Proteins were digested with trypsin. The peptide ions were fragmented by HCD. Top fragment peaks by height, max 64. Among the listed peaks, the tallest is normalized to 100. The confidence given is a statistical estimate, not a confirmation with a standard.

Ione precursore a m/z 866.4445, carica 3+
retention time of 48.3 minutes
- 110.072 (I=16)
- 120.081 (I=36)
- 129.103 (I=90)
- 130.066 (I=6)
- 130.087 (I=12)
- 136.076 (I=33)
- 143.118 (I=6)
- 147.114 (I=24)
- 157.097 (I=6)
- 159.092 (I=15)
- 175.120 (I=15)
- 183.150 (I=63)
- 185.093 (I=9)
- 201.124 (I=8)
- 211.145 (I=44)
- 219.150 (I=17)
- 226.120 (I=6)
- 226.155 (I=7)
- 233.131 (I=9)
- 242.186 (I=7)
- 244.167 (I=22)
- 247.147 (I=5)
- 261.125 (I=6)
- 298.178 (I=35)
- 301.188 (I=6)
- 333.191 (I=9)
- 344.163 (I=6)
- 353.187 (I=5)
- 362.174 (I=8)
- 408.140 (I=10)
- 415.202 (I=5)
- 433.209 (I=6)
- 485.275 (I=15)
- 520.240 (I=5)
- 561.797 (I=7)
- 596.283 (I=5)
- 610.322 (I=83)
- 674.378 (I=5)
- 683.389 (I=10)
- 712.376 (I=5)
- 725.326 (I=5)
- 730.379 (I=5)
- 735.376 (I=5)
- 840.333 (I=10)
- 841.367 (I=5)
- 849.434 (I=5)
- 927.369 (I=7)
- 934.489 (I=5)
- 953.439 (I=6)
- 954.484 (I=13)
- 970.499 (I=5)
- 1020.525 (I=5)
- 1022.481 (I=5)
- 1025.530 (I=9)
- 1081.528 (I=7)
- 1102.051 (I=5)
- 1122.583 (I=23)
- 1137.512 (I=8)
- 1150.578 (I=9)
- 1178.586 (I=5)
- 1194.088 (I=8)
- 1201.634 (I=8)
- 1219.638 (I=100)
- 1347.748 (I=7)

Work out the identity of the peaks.
- y1+, 147.114
- y2+, 244.167
- y3+, 301.188
- y5+, 485.275
- y10+, 954.484
- y11+, 1025.530
- y12+, 1122.583
- y12++, 561.797
- y13+, 1219.638
- y13++, 610.322
- y14+, 1347.748
- y14++, 674.378
- y18++, 934.489
- y20++, 1020.525
- y21++, 1102.051
- y22++, 1150.578
- y23++, 1194.088
- b2+, 211.145
- b3+, 298.178
- b7+, 730.379
- b9+, 1022.481
- b10+, 1137.512
- y1-H2O+, 129.103
- y1-NH3+, 130.087
- y2-H2O+, 226.155
- y13-H2O+, 1201.634
- b7-H2O+, 712.376
- a2+, 183.150
- int(SP-CO), 157.097
- int(SP), 185.093
- int(LS), 201.124
- int(PY-CO), 233.131
- int(LK), 242.186
- int(PY), 261.125
- int(PYT-H2O), 344.163
- int(PYT), 362.174
- int(YED), 408.140
- int(PYTA), 433.209
- immonium Y, 136.076

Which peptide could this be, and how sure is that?
PLSPYTAYEDLKPPASPSPTPSGPK (confident)

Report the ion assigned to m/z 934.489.
The annotation at m/z 934.489 is y18++, which stands for the last 18 residues (YEDLKPPASPSPTPSGPK), charge 2+.

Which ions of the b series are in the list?
b2, b3, b7, b9 and b10.